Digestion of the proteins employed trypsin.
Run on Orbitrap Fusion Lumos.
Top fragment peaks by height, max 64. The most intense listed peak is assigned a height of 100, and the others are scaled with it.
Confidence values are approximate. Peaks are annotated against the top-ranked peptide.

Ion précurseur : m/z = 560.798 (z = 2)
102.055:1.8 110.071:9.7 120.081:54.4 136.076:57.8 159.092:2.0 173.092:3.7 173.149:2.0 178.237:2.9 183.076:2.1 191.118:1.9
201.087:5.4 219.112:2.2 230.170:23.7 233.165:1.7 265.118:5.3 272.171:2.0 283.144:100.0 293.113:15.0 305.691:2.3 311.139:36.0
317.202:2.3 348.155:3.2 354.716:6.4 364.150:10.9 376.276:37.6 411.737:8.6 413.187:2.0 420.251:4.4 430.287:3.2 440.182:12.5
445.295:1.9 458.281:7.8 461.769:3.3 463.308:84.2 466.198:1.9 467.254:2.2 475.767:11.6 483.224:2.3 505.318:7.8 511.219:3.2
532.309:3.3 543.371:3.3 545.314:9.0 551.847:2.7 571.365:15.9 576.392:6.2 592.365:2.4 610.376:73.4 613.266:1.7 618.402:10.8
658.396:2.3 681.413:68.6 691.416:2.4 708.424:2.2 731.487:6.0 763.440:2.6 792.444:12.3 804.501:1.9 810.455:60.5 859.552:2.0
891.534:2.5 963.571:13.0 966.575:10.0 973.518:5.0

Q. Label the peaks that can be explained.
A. [(376.276, "y1 +K[+229.1629]"), (463.308, "y2 +S"), (610.376, "y3 +F"), (681.413, "y4 +A"), (810.455, "y5 +E"), (973.518, "y6 +Y"), (311.139, "b2 +FY"), (440.182, "b3 +E"), (511.219, "b4 +A"), (445.295, "y2-H2O"), (592.365, "y3-H2O"), (792.444, "y5-H2O"), (283.144, "a2"), (483.224, "a4"), (173.092, "internal EA-CO"), (183.076, "internal EA-H2O"), (191.118, "internal AF-CO"), (201.087, "internal EA"), (219.112, "internal AF"), (265.118, "internal YE-CO"), (293.113, "internal YE"), (348.155, "internal EAF"), (364.150, "internal YEA"), (102.055, "imm. E"), (120.081, "imm. F"), (136.076, "imm. Y"), (230.170, "tag ion")]

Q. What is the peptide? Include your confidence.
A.
#1 FYEAFSK[+229.1629]: secure